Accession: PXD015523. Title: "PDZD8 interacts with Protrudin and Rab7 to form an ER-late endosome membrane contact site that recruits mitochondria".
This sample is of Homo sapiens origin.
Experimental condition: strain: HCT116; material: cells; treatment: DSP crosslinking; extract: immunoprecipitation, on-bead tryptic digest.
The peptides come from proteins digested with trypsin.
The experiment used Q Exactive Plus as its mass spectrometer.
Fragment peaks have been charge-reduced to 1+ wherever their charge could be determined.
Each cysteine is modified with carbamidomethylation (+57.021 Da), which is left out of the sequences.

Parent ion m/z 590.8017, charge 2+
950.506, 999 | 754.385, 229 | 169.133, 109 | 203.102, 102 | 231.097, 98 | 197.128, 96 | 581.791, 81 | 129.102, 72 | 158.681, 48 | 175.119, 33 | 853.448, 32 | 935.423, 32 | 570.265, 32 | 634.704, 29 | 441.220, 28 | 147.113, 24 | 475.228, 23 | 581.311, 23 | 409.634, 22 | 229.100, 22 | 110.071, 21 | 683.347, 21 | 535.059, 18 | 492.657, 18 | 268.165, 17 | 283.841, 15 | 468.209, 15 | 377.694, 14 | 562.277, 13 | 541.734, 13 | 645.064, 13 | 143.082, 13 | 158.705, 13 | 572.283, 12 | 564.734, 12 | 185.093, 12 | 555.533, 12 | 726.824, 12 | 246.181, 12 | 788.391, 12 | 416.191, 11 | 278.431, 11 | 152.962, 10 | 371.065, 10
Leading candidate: TEPVALEHER (firm)
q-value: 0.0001 | Source protein: Lysophosphatidylserine lipase ABHD12 (ABHD12, Q8N2K0) | Location: 5-14 | Species: Homo sapiens | Measured neutral mass: 1179.589 Da
Peak assignments: 950.51: y8+, 754.39: y6+, 169.13: int(PV-CO), 203.10: a2+, 231.10: b2+, 197.13: int(PV), 581.79: precursor-H2O++, 175.12: y1+, 853.45: y7+, 570.27: y4+, 441.22: y3+, 110.07: Imm-H, 683.35: y5+, 268.17: int(PVA), 377.69: y6++